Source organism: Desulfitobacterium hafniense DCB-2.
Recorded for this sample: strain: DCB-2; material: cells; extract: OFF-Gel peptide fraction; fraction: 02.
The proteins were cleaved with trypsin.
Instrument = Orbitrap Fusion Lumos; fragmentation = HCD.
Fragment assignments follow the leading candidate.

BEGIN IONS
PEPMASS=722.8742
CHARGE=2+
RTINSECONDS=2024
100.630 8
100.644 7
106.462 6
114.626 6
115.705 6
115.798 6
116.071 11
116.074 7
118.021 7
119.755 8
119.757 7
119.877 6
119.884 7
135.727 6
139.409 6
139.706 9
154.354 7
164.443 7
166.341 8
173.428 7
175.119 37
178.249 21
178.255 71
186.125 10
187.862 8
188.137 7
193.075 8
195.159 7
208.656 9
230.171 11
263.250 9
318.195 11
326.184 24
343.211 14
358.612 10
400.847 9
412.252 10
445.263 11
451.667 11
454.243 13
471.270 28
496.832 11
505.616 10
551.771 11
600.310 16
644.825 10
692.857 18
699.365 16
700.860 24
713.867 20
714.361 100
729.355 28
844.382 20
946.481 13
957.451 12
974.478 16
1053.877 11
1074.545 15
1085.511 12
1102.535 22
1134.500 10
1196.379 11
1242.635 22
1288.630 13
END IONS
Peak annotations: y1 175.119; y3 343.211; y4 471.270; y5 600.310; y6 729.355; y7 844.382; b2 445.263; b6 974.478; b7 1102.535; b7^2 551.771; y3-NH3 326.184; y4-NH3 454.243; b4-NH3 699.365; b6-NH3 957.451; b7-NH3 1085.511; a6 946.481; a7 1074.545; precursor-H2O^2 713.867; precursor-NH3^2 714.361; whole tag 230.171
Candidates, best first:
  (tmt)-TNRDEEQPAR (confidence 99%)
Mods: a TMT 6/10/11-plex tag on the N-terminus
Monoisotopic mass: 1443.7269 Da
Explained intensity: 47%
Protein: Protein translocase subunit SecA (secA, Q24MT3)
Residues: 794-803
Taxon: Desulfitobacterium hafniense
Precursor neutral mass: 1443.734 Da
Residues the ladder does not order: T1-N2, P8-A9